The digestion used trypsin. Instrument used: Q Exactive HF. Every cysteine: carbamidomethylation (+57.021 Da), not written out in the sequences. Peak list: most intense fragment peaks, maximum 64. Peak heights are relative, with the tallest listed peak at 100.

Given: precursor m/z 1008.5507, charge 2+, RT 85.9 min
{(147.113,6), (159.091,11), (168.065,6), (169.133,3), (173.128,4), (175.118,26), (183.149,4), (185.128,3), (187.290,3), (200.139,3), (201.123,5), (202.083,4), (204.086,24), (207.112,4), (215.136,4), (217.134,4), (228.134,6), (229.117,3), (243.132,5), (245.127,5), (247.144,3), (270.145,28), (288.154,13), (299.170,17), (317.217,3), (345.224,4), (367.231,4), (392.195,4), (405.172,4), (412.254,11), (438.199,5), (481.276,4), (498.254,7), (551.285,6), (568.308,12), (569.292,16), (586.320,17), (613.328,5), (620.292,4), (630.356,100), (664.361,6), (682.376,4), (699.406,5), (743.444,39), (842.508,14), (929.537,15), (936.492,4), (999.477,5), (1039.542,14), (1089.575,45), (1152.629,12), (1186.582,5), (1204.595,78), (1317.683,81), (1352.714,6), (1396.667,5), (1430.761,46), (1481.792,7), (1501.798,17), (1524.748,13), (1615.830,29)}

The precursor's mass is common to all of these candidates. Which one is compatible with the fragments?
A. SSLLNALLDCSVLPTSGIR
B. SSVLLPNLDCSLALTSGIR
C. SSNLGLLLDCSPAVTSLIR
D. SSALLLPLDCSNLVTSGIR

The peptide is SSLLNALLDCSVLPTSGIR (A). Ion types: b and y; matched: 15 for A, 3 for B, 2 for C and 2 for D.

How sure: 90%
Peak assignments: 175.118 [y1], 345.224 [y3], 630.356 [y6], 743.444 [y7], 842.508 [y8], 929.537 [y9], 1089.575 [y10], 1204.595 [y11], 1317.683 [y12], 1430.761 [y13], 1501.798 [y14], 1615.830 [y15], 288.154 [b3], 586.320 [b6], 699.406 [b7], 613.328 [y6-NH3], 1186.582 [y11-H2O], 270.145 [b3-H2O], 498.254 [b5-NH3], 568.308 [b6-H2O], 569.292 [b6-NH3], 682.376 [b7-NH3], 173.128 [internal SL-CO], 185.128 [internal AL], 200.139 [internal LN-CO], 201.123 [internal SL], 228.134 [internal LN], 229.117 [internal LD], 299.170 [internal LNA], 412.254 [internal LLNA]